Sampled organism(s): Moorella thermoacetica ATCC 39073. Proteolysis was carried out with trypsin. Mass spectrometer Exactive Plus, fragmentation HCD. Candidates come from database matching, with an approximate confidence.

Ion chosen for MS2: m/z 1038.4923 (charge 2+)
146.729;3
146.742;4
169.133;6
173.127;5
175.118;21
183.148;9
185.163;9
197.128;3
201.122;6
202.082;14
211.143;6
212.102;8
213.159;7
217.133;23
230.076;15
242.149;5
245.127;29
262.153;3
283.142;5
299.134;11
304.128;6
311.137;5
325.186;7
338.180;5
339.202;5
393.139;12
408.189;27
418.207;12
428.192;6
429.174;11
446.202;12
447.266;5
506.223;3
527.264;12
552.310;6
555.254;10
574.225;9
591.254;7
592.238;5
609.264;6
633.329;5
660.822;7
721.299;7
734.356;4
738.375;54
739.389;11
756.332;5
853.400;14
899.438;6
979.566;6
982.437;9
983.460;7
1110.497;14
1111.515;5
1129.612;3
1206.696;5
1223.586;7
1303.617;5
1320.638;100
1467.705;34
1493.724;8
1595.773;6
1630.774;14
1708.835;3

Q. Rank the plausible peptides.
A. SNPFYFPIQEN(deam)GETIYR
Assignment confidence: high, 99%
Other possibilities: none

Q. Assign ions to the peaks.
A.
y1: 175.118
int PI-CO: 183.148
b2: 202.082
int PI: 211.143
int NP: 212.102
int PF-CO: 217.133
int IQ: 242.149
int PF: 245.127
int FY-CO: 283.142
b3: 299.134
int FY: 311.137
y2: 338.180
int PIQ: 339.202
int PFY: 408.189
a4: 418.207
b4-H2O: 428.192
b4-NH3: 429.174
b4: 446.202
y4: 552.310
int PFYF: 555.254
b5-H2O: 591.254
b5-NH3: 592.238
b5: 609.264
y11(2+): 660.822
y12(2+): 734.356
y6: 738.375
b6: 756.332
y8: 982.437
y9: 1110.497
y11-NH3: 1303.617
y11: 1320.638
y12: 1467.705
y13: 1630.774

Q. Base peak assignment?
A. The signal at m/z 1320.638 is annotated y11: the last 11 residues (PIQENGETIYR), charge 1+.